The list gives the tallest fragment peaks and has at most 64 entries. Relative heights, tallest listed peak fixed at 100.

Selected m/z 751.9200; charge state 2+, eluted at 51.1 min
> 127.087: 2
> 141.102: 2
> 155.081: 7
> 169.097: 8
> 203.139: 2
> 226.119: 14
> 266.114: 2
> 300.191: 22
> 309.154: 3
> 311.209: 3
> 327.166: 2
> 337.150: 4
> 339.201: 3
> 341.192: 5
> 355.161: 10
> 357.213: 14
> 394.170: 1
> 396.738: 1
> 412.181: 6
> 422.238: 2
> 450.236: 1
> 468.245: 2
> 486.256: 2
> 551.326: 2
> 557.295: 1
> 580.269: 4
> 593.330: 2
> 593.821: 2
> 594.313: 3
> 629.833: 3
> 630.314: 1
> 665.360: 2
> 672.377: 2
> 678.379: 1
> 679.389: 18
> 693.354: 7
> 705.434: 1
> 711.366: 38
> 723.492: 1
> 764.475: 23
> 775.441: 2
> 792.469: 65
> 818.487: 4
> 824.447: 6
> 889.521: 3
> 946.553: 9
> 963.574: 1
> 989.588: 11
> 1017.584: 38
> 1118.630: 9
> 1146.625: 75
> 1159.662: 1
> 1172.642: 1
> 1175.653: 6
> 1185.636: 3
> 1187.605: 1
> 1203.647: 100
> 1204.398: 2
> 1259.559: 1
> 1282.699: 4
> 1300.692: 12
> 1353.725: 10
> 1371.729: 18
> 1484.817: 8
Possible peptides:
  SPRPLQLPGAEGPAI	firm
Mods: none | Molecular formula: C67H111N19O20 | Mass error: +0.1 ppm | Backbone bonds with an ion: 11 of 14 | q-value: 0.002 | From protein: La-related protein 1 (LARP1, Q6PKG0) | Protein positions: 75-89 | Protein's organism: Homo sapiens | Order taken from the database: S1-R3, P4-L5
Peak annotations: int. PG-CO at 127.087 | int. PA-CO at 141.102 | int. PG at 155.081 | int. PA at 169.097 | y2 at 203.139 | int. PGA at 226.119 | y3 at 300.191 | y4-H2O at 339.201 | b3 at 341.192 | int. PGAE at 355.161 | y4 at 357.213 | b7++ at 396.738 | int. PGAEG at 412.181 | y5-H2O at 468.245 | y5 at 486.256 | b5 at 551.326 | y6 at 557.295 | b12-H2O++ at 593.330 | b12-NH3++ at 593.821 | b6 at 679.389 | y8-H2O at 693.354 | y8 at 711.366 | a7 at 764.475 | b7-NH3 at 775.441 | b7 at 792.469 | y9 at 824.447 | b8 at 889.521 | b9 at 946.553 | a10 at 989.588 | b10 at 1017.584 | a11 at 1118.630 | b11 at 1146.625 | a12 at 1175.653 | b12-H2O at 1185.636 | b12 at 1203.647 | b13-H2O at 1282.699 | b13 at 1300.692 | b14-H2O at 1353.725 | b14 at 1371.729

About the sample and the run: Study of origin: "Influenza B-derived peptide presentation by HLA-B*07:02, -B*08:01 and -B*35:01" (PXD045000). The sample is from Homo sapiens. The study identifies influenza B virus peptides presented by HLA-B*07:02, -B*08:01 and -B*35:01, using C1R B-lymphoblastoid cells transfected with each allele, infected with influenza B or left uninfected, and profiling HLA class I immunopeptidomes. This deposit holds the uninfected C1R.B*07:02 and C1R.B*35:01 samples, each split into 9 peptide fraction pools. Experimental condition: strain: C1R.B*07:02; material: B-lymphoblastoid cells; genotype: transfected with HLA-B*07:02; treatment: uninfected; extract: HLA class I peptides immunopurified with W6/32 antibody; fraction: pool 1. Keep in mind that nobody digested this sample with a protease before measuring it. Acquisition was done on Q Exactive.